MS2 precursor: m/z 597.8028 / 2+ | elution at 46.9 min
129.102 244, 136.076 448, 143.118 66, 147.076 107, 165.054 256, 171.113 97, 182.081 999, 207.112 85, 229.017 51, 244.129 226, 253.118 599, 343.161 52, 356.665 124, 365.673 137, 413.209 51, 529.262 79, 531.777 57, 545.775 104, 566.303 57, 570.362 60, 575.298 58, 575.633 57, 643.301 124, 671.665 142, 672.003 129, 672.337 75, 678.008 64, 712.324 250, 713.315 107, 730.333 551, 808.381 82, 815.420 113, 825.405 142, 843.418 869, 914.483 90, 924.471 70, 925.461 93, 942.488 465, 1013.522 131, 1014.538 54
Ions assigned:
mz,ion
182.08,y1
253.12,y2
529.26,b5
643.30,b6
730.33,b7
365.67,b7++
843.42,b8
942.49,b9
1013.52,b10
712.32,b7-H2O
713.32,b7-NH3
356.67,b7-H2O++
825.41,b8-H2O
413.21,b8-H2O++
924.47,b9-H2O
925.46,b9-NH3
815.42,a8
143.12,int VA-CO
171.11,int VA
136.08,imm. Y
Best match: KEAAENSLVAY [near certain, 99%]
Molecular formula: C52H83N13O19 | Precursor error: -1.5 ppm | Share of listed intensity explained: 73% | Bond coverage: 6 of 10 | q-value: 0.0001 | Protein: 14-3-3 protein epsilon (YWHAE, P62258) | Protein's organism: Homo sapiens | Order not shown by the fragments: K1-E5

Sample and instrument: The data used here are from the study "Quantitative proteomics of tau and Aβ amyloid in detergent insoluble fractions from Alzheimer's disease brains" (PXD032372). The sample analysed here came from Homo sapiens. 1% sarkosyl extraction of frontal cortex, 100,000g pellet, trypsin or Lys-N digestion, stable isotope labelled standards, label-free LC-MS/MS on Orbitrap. Recorded for this sample: material: frontal cortex; clinical group: Alzheimer's disease. The proteins had been digested by Lys-N. Note that the data were acquired on Orbitrap Eclipse with HCD fragmentation.